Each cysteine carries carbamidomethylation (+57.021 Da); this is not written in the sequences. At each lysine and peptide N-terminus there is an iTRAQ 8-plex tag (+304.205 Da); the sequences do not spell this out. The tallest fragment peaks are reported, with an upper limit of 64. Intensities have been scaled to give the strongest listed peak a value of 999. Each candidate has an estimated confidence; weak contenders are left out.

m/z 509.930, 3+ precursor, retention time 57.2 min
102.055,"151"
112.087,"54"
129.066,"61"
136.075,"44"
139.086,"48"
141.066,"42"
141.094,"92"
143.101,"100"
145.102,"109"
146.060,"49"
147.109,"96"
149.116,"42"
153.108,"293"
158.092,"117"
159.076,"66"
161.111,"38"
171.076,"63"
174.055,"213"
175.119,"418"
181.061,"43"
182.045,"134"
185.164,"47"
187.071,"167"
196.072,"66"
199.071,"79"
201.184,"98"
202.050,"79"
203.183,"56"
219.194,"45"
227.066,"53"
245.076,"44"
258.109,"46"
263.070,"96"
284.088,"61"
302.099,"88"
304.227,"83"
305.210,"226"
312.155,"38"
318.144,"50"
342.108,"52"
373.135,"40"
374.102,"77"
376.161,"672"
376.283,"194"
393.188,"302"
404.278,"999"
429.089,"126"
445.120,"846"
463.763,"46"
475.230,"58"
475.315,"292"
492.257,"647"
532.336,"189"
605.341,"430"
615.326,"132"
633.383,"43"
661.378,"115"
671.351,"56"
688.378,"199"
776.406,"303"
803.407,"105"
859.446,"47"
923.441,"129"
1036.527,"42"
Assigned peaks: y1 +R at 175.119, y2 +W(+31.99) at 393.188, y3 +V at 492.257, y4 +L at 605.341, b1 +V at 404.278, b2 +A at 475.315, b3 +G at 532.336, b4 +E at 661.378, b5 +D at 776.406, b6 +M(+15.99) at 923.441, b7 +L at 1036.527, y1-NH3 at 158.092, y2-NH3 at 376.161, y3-NH3 at 475.230, y5-CH4SO at 688.378, y6-CH4SO at 803.407, b6-CH4SO at 859.446, a1 at 376.283, a4 at 633.383, internal-AG at 129.066, internal-GE-CO at 159.076, internal-GE at 187.071, internal-ED-H2O at 227.066, internal-ED at 245.076, internal-AGE at 258.109, internal-DM(+15.99) at 263.070, internal-GED-H2O at 284.088, internal-GED at 302.099, internal-VW(+31.99) at 318.144, internal-AGED at 373.135, E immonium at 102.055, R-NH3 immonium at 112.087, cleaved tag at 305.210
Likeliest peptide: VAGEDM(+15.99)LVW(+31.99)R
Chance of being right: 90%
Calculated mass: 1526.7706 Da
Explained intensity: 66%
Bond coverage: 9 of 9
Measured neutral mass: 1526.768 Da
Residues the ladder does not order: none

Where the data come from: The sample is from Rattus rattus. Conditions of this sample: material: INS-1E insulinoma cells; strain: INS-1E. The digestion used trypsin. Instrument used: LTQ Orbitrap Velos. Fragmentation used: HCD.